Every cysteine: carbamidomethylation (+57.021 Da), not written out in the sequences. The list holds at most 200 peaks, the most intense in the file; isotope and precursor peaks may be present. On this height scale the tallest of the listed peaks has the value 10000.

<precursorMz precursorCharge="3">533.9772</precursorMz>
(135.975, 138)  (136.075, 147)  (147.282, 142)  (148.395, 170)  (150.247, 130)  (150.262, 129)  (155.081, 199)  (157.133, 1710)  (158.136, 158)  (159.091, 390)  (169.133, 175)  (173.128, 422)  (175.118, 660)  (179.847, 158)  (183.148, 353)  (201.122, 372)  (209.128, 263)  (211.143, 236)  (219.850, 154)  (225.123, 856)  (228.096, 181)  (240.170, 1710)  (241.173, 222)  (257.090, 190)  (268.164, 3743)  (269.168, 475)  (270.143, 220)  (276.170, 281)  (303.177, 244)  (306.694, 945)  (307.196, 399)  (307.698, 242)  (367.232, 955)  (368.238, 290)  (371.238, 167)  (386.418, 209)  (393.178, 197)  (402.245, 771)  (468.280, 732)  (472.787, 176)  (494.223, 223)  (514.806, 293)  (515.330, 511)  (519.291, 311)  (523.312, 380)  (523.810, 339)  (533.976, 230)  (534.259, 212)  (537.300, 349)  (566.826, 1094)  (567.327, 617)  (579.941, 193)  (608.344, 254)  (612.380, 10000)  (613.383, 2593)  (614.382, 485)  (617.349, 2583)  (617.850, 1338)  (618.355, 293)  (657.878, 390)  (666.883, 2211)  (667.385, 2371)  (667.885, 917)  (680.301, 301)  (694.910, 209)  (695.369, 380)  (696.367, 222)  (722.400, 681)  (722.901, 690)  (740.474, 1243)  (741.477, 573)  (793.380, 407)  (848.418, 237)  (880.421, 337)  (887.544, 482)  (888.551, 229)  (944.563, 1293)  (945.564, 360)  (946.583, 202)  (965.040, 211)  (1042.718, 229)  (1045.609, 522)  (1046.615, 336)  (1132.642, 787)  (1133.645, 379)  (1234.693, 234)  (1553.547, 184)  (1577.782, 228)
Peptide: [+26.0157]-IQVTSTGFKPIVQR, 85%
Monoisotopic mass: 1598.9144 Da
Intensity explained: 83%
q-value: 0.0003
Protein match: TonB-dependent receptor, plug (Fjoh_0928, A5FLE9)
Measured neutral mass: 1598.910 Da
Residues the ladder does not order: I1-Q2
Annotated peaks:
* 173.128 = internal-VT-28
* 175.118 = y1
* 183.148 = internal-PI-28
* 201.122 = internal-VT
* 211.143 = internal-PI
* 240.170 = a2
* 241.173 = a2 isotope
* 268.164 = b2
* 269.168 = b2 isotope
* 276.170 = internal-FK
* 303.177 = y2
* 306.694 = y5(2+)
* 307.196 = y5(2+) isotope
* 307.698 = y5(2+) 2nd isotope
* 367.232 = b3
* 368.238 = b3 isotope
* 393.178 = internal-STGF
* 402.245 = y3
* 468.280 = b4
* 472.787 = y8(2+)
* 515.330 = y4
* 523.312 = y9(2+)
* 523.810 = y9(2+) isotope
* 533.976 = p(3+)
* 537.300 = b5-18
* 566.826 = y10(2+)
* 567.327 = y10(2+) isotope
* 608.344 = y11-18(2+)
* 612.380 = y5
* 613.383 = y5 isotope
* 614.382 = y5 2nd isotope
* 617.349 = y11(2+)
* 617.850 = y11(2+) isotope
* 618.355 = y11(2+) 2nd isotope
* 657.878 = y12-18(2+)
* 666.883 = y12(2+)
* 667.385 = y12(2+) isotope
* 667.885 = y12(2+) 2nd isotope
* 695.369 = b7-18
* 696.367 = b7-18 isotope
* 722.400 = y13-17(2+)
* 722.901 = y13-17(2+) isotope
* 740.474 = y6
* 741.477 = y6 isotope
* 887.544 = y7
* 888.551 = y7 isotope
* 944.563 = y8
* 945.564 = y8 isotope
* 1045.609 = y9
* 1046.615 = y9 isotope
* 1132.642 = y10
* 1133.645 = y10 isotope

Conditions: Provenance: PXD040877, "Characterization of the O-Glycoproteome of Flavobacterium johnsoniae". Taxonomy: Flavobacterium johnsoniae UW101. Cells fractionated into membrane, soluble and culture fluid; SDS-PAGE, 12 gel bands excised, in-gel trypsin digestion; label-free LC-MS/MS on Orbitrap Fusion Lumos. Sample details: strain: UW101; extract: SDS-PAGE gel bands, trypsin digest. Digestion: trypsin. The experiment used Orbitrap Fusion Lumos as its mass spectrometer.